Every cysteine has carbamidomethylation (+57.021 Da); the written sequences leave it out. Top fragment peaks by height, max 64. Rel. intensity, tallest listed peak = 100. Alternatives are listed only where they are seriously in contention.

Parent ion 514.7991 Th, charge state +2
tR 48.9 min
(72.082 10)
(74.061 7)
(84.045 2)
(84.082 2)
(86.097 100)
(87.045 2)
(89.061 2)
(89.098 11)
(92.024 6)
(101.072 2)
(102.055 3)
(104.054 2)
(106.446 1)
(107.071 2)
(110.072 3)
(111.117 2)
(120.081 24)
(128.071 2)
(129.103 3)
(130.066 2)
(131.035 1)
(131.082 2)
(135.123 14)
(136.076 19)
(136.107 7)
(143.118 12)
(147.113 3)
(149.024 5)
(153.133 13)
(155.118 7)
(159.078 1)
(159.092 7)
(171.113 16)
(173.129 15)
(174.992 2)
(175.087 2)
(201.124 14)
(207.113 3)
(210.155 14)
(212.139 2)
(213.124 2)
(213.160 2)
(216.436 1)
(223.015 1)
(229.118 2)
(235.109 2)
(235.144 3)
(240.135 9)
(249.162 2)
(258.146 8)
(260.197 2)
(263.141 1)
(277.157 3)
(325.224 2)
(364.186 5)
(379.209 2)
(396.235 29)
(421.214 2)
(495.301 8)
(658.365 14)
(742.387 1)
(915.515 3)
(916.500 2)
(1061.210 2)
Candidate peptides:
1. LGSIYVWGK[Label:13C(6)] (99%)
Monoisotopic mass: 1027.5798 Da; Error: +3.7 ppm; Bond coverage: 7 of 8; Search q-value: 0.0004; From protein: Sucrase-isomaltase, intestinal (Sis, F8VQM5); Location: 1760-1768; Residues the ladder does not order: L1-G2
Peak annotations:
m/z 72.082: Imm-V
m/z 86.097: Imm-L/I
m/z 135.123: y1-H2O
m/z 136.076: Imm-Y
m/z 136.107: y1-NH3
m/z 143.118: a2
m/z 153.133: y1
m/z 159.092: Imm-W
m/z 171.113: b2
m/z 173.129: int(SI-CO)
m/z 201.124: int(SI)
m/z 210.155: y2
m/z 235.144: int(YV-CO)
m/z 240.135: b3-H2O
m/z 249.162: int(IY-CO)
m/z 258.146: b3
m/z 263.141: int(YV)
m/z 277.157: int(IY)
m/z 364.186: int(SIY)
m/z 379.209: y3-NH3
m/z 396.235: y3
m/z 495.301: y4
m/z 658.365: y5

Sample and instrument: Organism of origin: Mus musculus. The proteins had been digested by trypsin. Fragmentation = HCD.